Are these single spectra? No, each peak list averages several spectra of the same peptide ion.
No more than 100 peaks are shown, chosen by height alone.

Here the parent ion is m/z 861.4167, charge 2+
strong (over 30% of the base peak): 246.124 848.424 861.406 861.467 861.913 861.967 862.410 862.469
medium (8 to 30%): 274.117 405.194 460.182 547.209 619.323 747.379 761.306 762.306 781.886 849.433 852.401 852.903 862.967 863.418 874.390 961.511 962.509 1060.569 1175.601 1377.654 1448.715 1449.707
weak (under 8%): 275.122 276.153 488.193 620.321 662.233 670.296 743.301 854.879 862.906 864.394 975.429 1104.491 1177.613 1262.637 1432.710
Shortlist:
#1 C(cam)IADSDVITQTIEEK (99%)
Formula: C71H120N18O29S | Calculated mass: 1720.8189 Da | Intensity explained: 62% | Order taken from the database: C1-I2, T11-I12, E14-K15
Matched peaks: 246.12: a2; 274.12: b2; 275.12: b2 M+1; 276.15: y2; 405.19: y3; 460.18: b4; 547.21: b5; 619.32: y5; 620.32: y5 M+1; 662.23: b6; 743.30: b7-H2O; 747.38: y6; 761.31: b7; 848.42: y7; 849.43: y7 M+1; 852.40: precursor-H2O++; 852.90: precursor-H2O++ M+1; 861.41: precursor++; 861.91: precursor++ M+1; 862.41: precursor++ M+2; 862.91: precursor++ M+3; 874.39: b8; 961.51: y8; 962.51: y8 M+1; 975.43: b9; 1060.57: y9; 1175.60: y10; 1262.64: y11; 1377.65: y12; 1448.72: y13; 1449.71: y13 M+1

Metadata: Sampled organism(s): Zea mays. The technique used to fragment the peptides was CID.